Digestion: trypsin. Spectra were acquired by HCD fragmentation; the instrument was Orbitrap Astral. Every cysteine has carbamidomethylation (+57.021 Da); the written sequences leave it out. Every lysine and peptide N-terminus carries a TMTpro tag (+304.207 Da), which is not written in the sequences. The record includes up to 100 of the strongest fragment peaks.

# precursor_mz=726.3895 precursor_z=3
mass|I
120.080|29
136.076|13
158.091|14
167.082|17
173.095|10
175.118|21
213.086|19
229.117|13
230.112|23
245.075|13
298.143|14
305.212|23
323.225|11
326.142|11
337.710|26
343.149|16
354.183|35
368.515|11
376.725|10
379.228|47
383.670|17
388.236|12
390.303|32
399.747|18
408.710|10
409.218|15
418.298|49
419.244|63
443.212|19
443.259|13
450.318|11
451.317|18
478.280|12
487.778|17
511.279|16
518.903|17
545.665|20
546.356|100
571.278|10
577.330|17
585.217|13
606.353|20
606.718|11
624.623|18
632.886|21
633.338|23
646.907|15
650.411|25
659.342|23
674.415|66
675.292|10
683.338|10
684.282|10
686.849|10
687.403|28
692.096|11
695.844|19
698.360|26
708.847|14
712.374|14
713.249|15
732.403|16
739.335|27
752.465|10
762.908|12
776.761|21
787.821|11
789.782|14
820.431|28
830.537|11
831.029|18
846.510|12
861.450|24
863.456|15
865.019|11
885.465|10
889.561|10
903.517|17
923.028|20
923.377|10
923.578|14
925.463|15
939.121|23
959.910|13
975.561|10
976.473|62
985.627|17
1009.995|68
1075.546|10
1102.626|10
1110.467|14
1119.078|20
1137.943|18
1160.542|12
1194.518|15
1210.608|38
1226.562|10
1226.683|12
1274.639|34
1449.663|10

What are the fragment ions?
158.091 y1-NH3; 175.118 y1; 305.212 whole tag; 390.303 a1; 418.298 b1; 419.244 y3; 443.212 int. VDEV; 546.356 b2; 633.338 y5; 674.415 b3; 732.403 y6; 861.450 y7; 903.517 b5; 976.473 y8; 1075.546 y9; 1102.626 b7; 1274.639 y11

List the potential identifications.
{"LQQTQAQVDEVVDIMR": 0.99}